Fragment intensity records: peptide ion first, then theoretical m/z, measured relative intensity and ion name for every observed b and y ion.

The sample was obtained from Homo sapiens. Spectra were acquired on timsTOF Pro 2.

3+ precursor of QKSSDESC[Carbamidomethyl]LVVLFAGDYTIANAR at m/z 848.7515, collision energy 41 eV
360.199 58 y3
431.225 36 b4
431.236 100 y4
461.682 69 b8++
518.224 73 b9++
544.320 15 y5
567.758 98 b10++
617.293 51 b11++
645.368 69 y6
808.431 18 y7
980.480 76 y9
1051.517 96 y10
1134.510 15 b10
1198.585 57 y11
1233.578 18 b11
1346.662 66 b12
1509.806 66 y14

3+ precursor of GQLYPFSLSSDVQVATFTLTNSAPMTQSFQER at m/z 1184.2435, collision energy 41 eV
299.171 100 b3
432.220 35 y3
462.235 76 b4
562.264 62 y9++
579.289 49 y4
597.782 32 y10++
666.321 42 y5
706.356 15 b6
1123.520 36 y9
1178.584 71 y21++
1194.557 29 y10
1281.589 15 y11
1323.129 33 y24++
1379.671 65 y25++
1496.721 75 y27++
1521.758 14 b14
1545.248 31 y28++

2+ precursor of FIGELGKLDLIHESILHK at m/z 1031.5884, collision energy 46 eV
284.172 36 y2
597.372 16 y5
726.414 16 y6
745.424 100 b7
858.508 67 b8
863.473 19 y7
976.557 83 y8
1199.703 17 b11
1465.805 70 b13